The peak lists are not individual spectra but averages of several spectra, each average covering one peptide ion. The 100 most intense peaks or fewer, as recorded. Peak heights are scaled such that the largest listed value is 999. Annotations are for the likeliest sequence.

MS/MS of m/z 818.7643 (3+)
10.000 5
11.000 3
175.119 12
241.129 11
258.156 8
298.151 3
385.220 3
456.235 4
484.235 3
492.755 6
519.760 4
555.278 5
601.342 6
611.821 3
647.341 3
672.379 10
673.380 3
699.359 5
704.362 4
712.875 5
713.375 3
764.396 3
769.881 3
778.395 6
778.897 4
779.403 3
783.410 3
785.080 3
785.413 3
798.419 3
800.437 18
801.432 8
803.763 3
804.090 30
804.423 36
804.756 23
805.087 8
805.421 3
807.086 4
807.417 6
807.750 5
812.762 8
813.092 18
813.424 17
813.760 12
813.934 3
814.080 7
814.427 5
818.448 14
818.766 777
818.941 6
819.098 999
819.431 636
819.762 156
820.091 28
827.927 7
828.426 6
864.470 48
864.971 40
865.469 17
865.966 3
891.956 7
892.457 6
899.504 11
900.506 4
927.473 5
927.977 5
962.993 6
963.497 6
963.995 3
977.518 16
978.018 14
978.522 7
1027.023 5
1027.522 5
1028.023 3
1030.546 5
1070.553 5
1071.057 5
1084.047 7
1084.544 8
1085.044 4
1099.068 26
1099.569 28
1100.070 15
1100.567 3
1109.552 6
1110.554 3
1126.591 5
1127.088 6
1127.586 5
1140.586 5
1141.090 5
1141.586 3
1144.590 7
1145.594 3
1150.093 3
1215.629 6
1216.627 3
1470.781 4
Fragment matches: 175.12: y1 +R, 601.34: y5, 672.38: y6 +A, 800.44: y7 +Q, 899.50: y8 +V, 1030.55: y9 +M, 1144.59: y10 +N, 1215.63: y11 +A, 1470.78: y14 +AAL, 864.47: y16²⁺ +TR, 977.52: y18²⁺ +PE, 1070.55: y19²⁺ +W, 1099.07: y20²⁺ +G, 785.08: y21³⁺ +R, 258.16: b2 +TR, 492.76: b8²⁺, 712.88: b13²⁺, 778.40: b14²⁺ +M, 827.93: b15²⁺ +V, 891.96: b16²⁺ +Q, 927.47: b17²⁺ +A, 962.99: b18²⁺ +A, 1027.02: b19²⁺ +Q, 1084.05: b20²⁺ +N, 1140.59: b21²⁺ +L, 385.22: y3-NH3, 783.41: y7-NH3, 241.13: b2-NH3, 298.15: b3-NH3, 484.24: b4-NH3, 519.76: b9-NH3²⁺, 1109.55: b10-NH3, 555.28: b10-NH3²⁺, 611.82: b11-NH3²⁺, 647.34: b12-NH3²⁺, 704.36: b13-NH3²⁺, 769.88: b14-NH3²⁺, 812.76: p-H2O³⁺, 813.09: p-NH3³⁺, 818.77: p³⁺, 673.38: y6+i, 713.38: b13²⁺+i, 778.90: b14²⁺+i, 779.40: b14²⁺+2i, 785.41: y21³⁺+i, 801.43: y7+i, 813.42: p-NH3³⁺+i, 813.76: p-NH3³⁺+2i, 819.10: p³⁺+i, 819.43: p³⁺+2i, 819.76: p³⁺+3i, 828.43: b15²⁺+i, 864.97: y16²⁺+i, 865.47: y16²⁺+2i, 865.97: y16²⁺+3i, 892.46: b16²⁺+i, 900.51: y8+i, 927.98: b17²⁺+i, 963.50: b18²⁺+i, 964.00: b18²⁺+2i, 978.02: y18²⁺+i, 978.52: y18²⁺+2i, 1027.52: b19²⁺+i, 1028.02: b19²⁺+2i, 1071.06: y19²⁺+i, 1084.54: b20²⁺+i, 1085.04: b20²⁺+2i, 1099.57: y20²⁺+i, 1100.07: y20²⁺+2i, 1100.57: y20²⁺+3i, 1110.55: b10-NH3+i, 1141.09: b21²⁺+i, 1141.59: b21²⁺+2i, 1145.59: y10+i, 1216.63: y11+i
Peptide call: TRGWPETRAALANMVQAAQNLR [secure, 99%]
Modifications: none
Molecular formula: C104H172N36O31S
Matched intensity: 93%
Cleavages seen: 17 of 21
Source protein: 5-methyltetrahydropteroyltriglutamate--homocysteine methyltransferase (metE, P25665)
Taxon: Escherichia coli

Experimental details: The analysed material came from Escherichia coli. The technique used to fragment the peptides was HCD.